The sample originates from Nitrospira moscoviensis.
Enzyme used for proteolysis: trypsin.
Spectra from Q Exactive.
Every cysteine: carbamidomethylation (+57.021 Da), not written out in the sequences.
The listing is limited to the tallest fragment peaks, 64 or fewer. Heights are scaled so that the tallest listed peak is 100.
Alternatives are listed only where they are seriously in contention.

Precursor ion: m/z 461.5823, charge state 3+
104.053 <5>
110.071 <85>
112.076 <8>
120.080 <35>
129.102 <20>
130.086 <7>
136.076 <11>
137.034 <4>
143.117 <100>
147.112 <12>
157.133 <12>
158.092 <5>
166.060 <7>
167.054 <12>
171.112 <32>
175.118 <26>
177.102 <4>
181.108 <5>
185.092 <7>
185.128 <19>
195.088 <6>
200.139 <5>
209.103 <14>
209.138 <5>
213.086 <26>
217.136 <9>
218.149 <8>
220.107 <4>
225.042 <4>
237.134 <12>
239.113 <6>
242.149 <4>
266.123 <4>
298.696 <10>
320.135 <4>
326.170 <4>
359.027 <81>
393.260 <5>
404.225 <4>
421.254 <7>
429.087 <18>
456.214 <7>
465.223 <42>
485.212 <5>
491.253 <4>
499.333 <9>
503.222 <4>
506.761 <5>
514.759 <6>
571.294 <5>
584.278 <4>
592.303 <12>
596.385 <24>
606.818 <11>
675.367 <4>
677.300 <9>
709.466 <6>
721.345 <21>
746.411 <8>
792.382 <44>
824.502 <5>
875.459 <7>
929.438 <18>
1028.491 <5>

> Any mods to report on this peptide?
No.

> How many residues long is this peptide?
Number of residues: 14.

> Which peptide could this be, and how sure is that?
AVALVHAETSTGAR (99%)

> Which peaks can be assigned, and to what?
mz,ion
175.118,y1 +R
404.225,y4 +TGA
491.253,y5 +S
592.303,y6 +T
721.345,y7 +E
792.382,y8 +A
929.438,y9 +H
465.223,y9^2
514.759,y10^2 +V
571.294,y11^2 +L
606.818,y12^2 +A
171.112,b2 +AV
242.149,b3 +A
158.092,y1-NH3
456.214,y9-H2O^2
143.117,a2
157.133,internal AL-CO
181.108,internal HA-CO
185.128,internal AL
209.103,internal HA
209.138,internal VH-CO
237.134,internal VH
421.254,internal ALVH
110.071,imm. H